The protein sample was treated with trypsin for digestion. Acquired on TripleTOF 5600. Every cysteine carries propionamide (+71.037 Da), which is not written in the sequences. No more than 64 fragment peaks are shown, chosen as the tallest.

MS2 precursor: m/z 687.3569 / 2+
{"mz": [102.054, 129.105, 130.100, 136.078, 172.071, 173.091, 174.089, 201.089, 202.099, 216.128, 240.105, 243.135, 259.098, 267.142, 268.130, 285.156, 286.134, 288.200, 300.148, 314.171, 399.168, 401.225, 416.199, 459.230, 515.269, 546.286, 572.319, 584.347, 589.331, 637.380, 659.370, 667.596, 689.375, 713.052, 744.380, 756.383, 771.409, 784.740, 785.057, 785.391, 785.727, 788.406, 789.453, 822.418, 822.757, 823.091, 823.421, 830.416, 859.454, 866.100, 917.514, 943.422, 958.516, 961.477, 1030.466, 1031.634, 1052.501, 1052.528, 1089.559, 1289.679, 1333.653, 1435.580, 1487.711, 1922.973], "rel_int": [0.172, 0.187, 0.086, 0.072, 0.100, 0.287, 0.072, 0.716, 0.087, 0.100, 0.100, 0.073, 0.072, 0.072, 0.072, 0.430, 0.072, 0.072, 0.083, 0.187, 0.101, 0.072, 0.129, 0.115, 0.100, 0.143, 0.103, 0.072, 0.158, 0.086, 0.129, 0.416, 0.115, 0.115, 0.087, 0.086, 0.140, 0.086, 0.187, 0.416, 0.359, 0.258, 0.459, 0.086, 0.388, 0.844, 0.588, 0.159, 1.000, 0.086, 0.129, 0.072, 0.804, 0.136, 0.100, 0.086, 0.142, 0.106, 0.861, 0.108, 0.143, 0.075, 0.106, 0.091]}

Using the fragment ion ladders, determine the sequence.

The uncharged mass of the precursor at m/z 687.3569 (2+) is 1372.699 Da.

We read the y series from the C-terminus, starting from water plus a proton (19.018):
y2 288.200: +269.182 = perhaps L/I + R (order unknown)
y4 546.286: +258.086 = possibly E + E
y5 659.370: +113.084 = L/I
y6 788.406: +129.036 = E
y7 859.454: +71.048 = A
y8 958.516: +99.062 = V
y9 1089.559: +131.043 = M
Subtracting the last y ion from MH+: 284.15 = perhaps Q + R (order unknown)

b series, read from the N-terminus, starting from a proton (1.007):
b2 172.071: +171.064 = perhaps G + N (order unknown)
b3 285.156: +113.085 = L/I
b4 416.199: +131.043 = M
b5 515.269: +99.070 = V

These singly charged ions give only part of the sequence: <171.064>LMVAEL<258.086><269.182>. L is written for L/I.

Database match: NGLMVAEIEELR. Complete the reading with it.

- NG: calculated 171.064, observed 171.064
- EE: calculated 258.085, observed 258.086
- LR: calculated 269.185, observed 269.182
The peptide's calculated mass is 1372.702 Da.

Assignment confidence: 99%
Assignments: 859.454 is y7 | 1089.559 is y9 | 958.516 is y8 | 285.156 is b3 | 788.406 is y6 | 314.171 is internal AEI | 102.054 is immonium E | 546.286 is y4 | 659.370 is y5 | 416.199 is b4 | 399.168 is b4-NH3 | 172.071 is b2 | 515.269 is b5 | 267.142 is b3-H2O | 268.130 is b3-NH3 | 288.200 is y2